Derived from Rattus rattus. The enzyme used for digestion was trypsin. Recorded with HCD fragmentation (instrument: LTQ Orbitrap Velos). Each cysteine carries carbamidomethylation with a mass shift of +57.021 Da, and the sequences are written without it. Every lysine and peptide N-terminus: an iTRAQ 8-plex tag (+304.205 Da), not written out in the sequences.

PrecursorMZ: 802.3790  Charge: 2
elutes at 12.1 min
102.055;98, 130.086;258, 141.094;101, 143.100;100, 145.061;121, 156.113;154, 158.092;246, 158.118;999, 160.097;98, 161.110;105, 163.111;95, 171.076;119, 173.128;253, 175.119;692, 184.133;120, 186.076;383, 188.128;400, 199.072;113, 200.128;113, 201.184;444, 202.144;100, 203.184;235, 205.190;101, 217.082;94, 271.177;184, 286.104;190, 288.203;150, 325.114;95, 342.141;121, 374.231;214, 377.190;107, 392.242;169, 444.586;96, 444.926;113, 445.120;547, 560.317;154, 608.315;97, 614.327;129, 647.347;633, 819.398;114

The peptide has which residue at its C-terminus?
That is arginine (R).

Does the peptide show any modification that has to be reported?
Yes, modified as follows: oxidation on M5.

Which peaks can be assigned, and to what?
* 102.055 = imm(E)
* 158.092 = y1-NH3
* 175.119 = y1
* 271.177 = y2-NH3
* 288.203 = y2
* 392.242 = b1
* 560.317 = y6
* 608.315 = b3
* 647.347 = y7

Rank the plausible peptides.
SSESM[+15.9949]DSGAGSIR [0.99]

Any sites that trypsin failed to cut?
Missed sites: 0.

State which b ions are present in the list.
b1 and b3.